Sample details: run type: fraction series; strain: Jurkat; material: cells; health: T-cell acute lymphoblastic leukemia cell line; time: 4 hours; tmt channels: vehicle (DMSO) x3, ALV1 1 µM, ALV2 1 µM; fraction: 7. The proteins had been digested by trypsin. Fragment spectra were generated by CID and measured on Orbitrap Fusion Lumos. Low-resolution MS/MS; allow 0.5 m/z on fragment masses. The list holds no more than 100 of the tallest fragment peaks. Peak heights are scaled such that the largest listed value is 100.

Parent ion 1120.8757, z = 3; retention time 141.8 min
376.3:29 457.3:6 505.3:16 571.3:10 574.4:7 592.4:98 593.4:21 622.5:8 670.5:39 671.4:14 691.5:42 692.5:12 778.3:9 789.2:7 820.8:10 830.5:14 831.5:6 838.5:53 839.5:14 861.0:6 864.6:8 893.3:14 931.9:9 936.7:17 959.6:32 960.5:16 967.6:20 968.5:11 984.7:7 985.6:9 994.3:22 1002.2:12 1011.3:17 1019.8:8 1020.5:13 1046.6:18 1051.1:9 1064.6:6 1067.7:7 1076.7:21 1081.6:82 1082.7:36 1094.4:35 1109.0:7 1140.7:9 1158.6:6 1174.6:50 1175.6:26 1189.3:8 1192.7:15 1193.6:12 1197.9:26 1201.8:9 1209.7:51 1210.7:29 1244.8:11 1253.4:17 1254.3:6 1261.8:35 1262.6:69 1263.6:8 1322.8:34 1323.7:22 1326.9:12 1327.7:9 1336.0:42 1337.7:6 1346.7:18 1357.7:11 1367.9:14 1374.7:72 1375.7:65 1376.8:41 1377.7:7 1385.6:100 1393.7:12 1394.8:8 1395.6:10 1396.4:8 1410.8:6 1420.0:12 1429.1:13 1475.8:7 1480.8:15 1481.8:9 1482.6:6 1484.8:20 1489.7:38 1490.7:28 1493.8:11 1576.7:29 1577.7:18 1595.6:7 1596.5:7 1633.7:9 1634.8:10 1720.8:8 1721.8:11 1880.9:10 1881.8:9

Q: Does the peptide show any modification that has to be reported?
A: Yes, the peptide has a TMT 6/10/11-plex tag on the N-terminus, carbamidomethylation on C5, carbamidomethylation on C15 and a TMT 6/10/11-plex tag on K26.

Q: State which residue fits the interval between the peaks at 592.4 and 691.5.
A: The gap equals 99.1 and corresponds to valine (V), which has a residue mass of 99.1.

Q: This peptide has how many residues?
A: The peptide has 26 residues.

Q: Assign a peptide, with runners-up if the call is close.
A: [TMT6plex]-NLNVC[Carbamidomethyl]ESQSLDSGSC[Carbamidomethyl]SALQNEFVSEK[TMT6plex]
P(correct): 0.99

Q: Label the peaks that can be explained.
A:
376.3 y1
457.3 b2
505.3 y2
571.3 b3
574.4 y3-H2O
592.4 y3
593.4 y3 M+1
670.5 b4
671.4 b4 M+1
691.5 y4
692.5 y4 M+1
830.5 b5
831.5 b5 M+1
838.5 y5
839.5 y5 M+1
861.0 b14++
864.6 y13++
893.3 y14++
931.9 b15-H2O++
936.7 y15++
959.6 b6
960.5 b6 M+1
967.6 y6
968.5 y6 M+1
984.7 b16++
994.3 y16++
1046.6 b7
1064.6 y7-NH3
1067.7 b18-H2O++
1076.7 b18++
1081.6 y7
1082.7 y7 M+1
1094.4 y18++
1140.7 b19++
1174.6 b8
1175.6 b8 M+1
1192.7 y20-H2O++ or y8-NH3
1197.9 b20++
1201.8 y20++
1209.7 y8
1210.7 y8 M+1
1261.8 b9 or b21++
1322.8 y9
1323.7 y9 M+1
1326.9 b22-H2O++
1336.0 b22++
1357.7 b10-NH3
1374.7 b10
1375.7 b10 M+1
1385.6 b23++
1393.7 y10
1394.8 y10 M+1
1395.6 y23++
1480.8 y11
1481.8 y11 M+1
1489.7 b11
1490.7 b11 M+1
1576.7 b12
1577.7 b12 M+1
1633.7 b13
1634.8 b13 M+1
1720.8 b14
1880.9 b15
1881.8 b15 M+1

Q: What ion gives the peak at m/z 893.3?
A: The peak at m/z 893.3 is assigned to y14++, which represents the last 14 residues (GSCSALQNEFVSEK), charge 2+.